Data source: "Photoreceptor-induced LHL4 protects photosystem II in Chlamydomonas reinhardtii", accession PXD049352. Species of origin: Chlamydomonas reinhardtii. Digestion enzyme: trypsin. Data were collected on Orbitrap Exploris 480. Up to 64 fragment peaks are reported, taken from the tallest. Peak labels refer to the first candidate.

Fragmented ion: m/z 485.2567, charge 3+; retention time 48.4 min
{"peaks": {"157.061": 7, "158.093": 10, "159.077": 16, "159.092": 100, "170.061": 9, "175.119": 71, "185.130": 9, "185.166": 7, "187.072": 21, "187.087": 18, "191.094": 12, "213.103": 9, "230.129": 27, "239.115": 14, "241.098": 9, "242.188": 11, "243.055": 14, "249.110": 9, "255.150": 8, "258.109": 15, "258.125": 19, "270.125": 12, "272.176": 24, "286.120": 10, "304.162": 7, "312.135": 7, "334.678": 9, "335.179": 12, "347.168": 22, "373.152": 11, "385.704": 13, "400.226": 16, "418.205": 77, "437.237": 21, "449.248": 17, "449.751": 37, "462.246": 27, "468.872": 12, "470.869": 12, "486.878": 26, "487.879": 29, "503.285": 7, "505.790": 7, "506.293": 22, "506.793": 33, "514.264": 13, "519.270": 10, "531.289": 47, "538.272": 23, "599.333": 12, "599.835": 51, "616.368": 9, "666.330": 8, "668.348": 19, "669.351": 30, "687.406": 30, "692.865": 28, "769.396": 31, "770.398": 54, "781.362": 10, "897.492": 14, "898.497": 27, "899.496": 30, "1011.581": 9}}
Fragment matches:
  175.119 y1 +R
  347.168 y3 +GD
  418.205 y4 +A
  531.289 y5 +L
  668.348 y6 +H
  334.678 y6^2+
  769.396 y7 +T
  897.492 y8 +K
  449.248 y8^2+
  505.790 y9^2+ +L
  258.109 b3 +AGE
  158.093 y1-17
  514.264 y5-17
  373.152 GEW internal
  159.092 immonium W
Rank 1: AGEWLKTHLAGDR
Assignment confidence: 99%
PTMs: none
Calculated monoisotopic mass: 1452.7474 Da
Precursor error: +0.6 ppm
Intensity explained: 34%
Protein match: Cytochrome b6-f complex iron-sulfur subunit, chloroplastic (petC, P49728)
Position in protein: 92-104
Organism: Chlamydomonas reinhardtii
Observed mass: 1452.748 Da